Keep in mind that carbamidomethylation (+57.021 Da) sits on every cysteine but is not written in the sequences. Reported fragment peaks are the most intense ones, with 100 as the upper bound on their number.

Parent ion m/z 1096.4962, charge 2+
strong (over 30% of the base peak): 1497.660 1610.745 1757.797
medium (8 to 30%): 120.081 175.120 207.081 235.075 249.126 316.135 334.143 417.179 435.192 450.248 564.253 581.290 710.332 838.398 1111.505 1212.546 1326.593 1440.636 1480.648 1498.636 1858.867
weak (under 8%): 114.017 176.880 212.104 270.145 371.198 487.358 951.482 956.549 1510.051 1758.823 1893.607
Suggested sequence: M(ox)SVTFIGNNTCIQEMFQR
Conf.: very strong, 99%
Chemical formula: C92H146N26O30S3
Calculated mass: 2190.9860 Da
Mass error: -3.7 ppm
Matched intensity: 86%
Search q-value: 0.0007
Precursor neutral mass: 2190.978 Da
Order not shown by the fragments: M1-S2, F16-Q17
Fragment matches:
1497.660,y12
1610.745,y13
1757.797,y14
1858.867,y15
235.075,b2
417.179,b4-H2O
334.143,b3
1326.593,y10
1111.505,y8
1212.546,y9
1440.636,y11
838.398,y6
581.290,y4
450.248,y3
1480.648,y12-NH3
175.120,y1
316.135,b3-H2O
120.081,imm F
207.081,a2
710.332,y5
564.253,b5-H2O
435.192,b4
249.126,internal TF
951.482,y7
270.145,b3-CH4SO

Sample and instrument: Proteomic analysis of the trypanosomatid Blastocrithidia nonstop (strain p57), which uses an unusual genetic code, was carried out to confirm that in-frame stop codons are translated. there are no comparison groups. Sample details: organism: Blastocrithidia nonstop; strain: p57; material: cells; extract: tryptic peptides (FASP). Cleaved with trypsin. Note that the data were acquired on LTQ Orbitrap Elite with HCD fragmentation.